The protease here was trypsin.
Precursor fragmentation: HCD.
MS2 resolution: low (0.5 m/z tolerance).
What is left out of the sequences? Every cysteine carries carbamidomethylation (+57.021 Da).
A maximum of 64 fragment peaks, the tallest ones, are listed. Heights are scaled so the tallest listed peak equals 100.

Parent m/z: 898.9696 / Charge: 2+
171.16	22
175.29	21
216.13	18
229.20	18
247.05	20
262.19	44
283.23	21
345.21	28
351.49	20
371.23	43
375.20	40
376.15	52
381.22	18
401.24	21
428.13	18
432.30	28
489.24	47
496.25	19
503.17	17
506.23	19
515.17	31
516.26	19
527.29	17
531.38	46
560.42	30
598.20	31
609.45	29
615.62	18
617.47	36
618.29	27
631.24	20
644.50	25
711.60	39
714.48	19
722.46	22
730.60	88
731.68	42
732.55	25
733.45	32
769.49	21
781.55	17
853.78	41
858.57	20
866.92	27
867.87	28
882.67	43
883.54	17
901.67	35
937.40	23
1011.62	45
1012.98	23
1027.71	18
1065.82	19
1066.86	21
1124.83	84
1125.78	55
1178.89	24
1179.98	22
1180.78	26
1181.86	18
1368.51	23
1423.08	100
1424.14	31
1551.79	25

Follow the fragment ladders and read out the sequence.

Precursor (2+) at m/z 898.9696: neutral mass 1795.925 Da.

The y ions, taken from the C-terminus, build up from water plus a proton (19.018):
y1 175.29: +156.27 = R
y3 345.21: +169.92 = possibly A + V, or G + L/I (order not shown)
y? 531.38: +186.17 = possibly W, or A + D, or E + G, or S + V (order not shown)
y? 644.50: +113.12 = L/I
y? 781.55: +137.05 = H
y? 882.67: +101.12 = T
y? 1011.62: +128.95 = E
y? 1124.83: +113.21 = L/I
y? 1423.08: +298.25 = a gap (residues unknown)
MH+ - last y ion: 373.85 = a gap (residues unknown)

b ions, from the N-terminus, starting at a proton (1.007):
b2 262.19: +261.18 = possibly C(+57.02) + T, or F + N, or M(+15.99) + N (order not shown)
b3 375.20: +113.01 = L/I
b4 432.30: +57.10 = G
b5 560.42: +128.12 = K/Q
b? 1551.79: +991.37 = a gap (residues unknown)
Last b ion to whole peptide (MH+, less water): 227.13 = possibly A + R, or K/Q + V, or L/I + N (order not shown)

b 560.42 plus y 1124.83 differs from the neutral mass plus two protons by 112.69 = L/I
b 1551.79 plus y 345.21 differs from the neutral mass plus two protons by 99.06 = V
b 1551.79 plus y 175.29 differs from the neutral mass plus two protons by 70.86 = A

Result: <261.18>LG(K/Q)LLETHL<186.17>VAR, incomplete where a mass is shown. L stands for leucine or isoleucine, which have the same mass.

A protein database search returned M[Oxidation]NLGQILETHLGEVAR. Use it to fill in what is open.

Gap 261.18 -> M[Oxidation]N (261.078)
Gap 186.17 -> GE (186.064)
Its calculated mass is 1795.925 Da, and the precursor gives 1795.925.

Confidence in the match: high, 99%
Interpreted peaks: 175.29 y(1), 345.21 y(3), 531.38 y(5), 644.50 y(6), 781.55 y(7), 882.67 y(8), 1011.62 y(9), 1124.83 y(10), 1423.08 y(13), 262.19 b(2), 375.20 b(3), 432.30 b(4), 560.42 b(5), 1551.79 b(14), 229.20 y(2)-17, 769.49 b(7)-17, 883.54 y(8) isotope, 1125.78 y(10) isotope, 1424.14 y(13) isotope